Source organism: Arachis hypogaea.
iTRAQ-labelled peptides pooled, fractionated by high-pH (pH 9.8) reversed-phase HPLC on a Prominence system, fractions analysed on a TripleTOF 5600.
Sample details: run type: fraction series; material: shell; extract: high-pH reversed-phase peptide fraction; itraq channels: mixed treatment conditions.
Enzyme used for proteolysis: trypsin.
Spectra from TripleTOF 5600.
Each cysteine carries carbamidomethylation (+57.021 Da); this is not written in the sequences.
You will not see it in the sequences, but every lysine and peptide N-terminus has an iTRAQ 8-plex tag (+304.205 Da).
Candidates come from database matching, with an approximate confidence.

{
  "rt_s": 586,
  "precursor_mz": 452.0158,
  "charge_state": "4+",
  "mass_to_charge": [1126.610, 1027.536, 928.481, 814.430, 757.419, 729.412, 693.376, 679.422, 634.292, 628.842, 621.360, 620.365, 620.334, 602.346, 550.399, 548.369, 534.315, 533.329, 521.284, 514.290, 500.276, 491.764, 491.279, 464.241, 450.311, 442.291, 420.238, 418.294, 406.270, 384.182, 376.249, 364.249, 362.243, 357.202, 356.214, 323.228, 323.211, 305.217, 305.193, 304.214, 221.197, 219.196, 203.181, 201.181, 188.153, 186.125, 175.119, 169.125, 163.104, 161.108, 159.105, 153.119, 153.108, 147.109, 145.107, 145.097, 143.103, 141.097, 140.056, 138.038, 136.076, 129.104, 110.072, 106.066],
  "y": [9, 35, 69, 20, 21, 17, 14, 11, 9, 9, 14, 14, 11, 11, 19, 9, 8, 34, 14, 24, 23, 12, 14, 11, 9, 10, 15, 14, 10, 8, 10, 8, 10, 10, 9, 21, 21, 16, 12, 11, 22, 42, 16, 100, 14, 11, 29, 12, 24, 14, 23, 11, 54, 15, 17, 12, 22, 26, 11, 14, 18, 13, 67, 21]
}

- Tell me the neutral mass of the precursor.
  The m/z less the proton mass (1.00728), all multiplied by 4, is 1804.034 Da.

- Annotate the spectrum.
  {"679.422": "y3 +EVK", "418.294": "b1 +I", "533.329": "b2 +D", "620.365": "b3 +S", "757.419": "b4 +H", "814.430": "b5 +G", "928.481": "b6 +N", "1027.536": "b7 +V", "1126.610": "b8 +V", "602.346": "b3-H2O", "729.412": "a4", "110.072": "imm. H"}

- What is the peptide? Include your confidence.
  IDSHGNVVEVK [very high]

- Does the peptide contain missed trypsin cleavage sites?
  Missed sites: 0.

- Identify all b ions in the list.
  b1, b2, b3, b4, b5, b6, b7 and b8.

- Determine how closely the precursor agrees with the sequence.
  The error is +2.0 ppm relative to the theoretical m/z of 452.0149.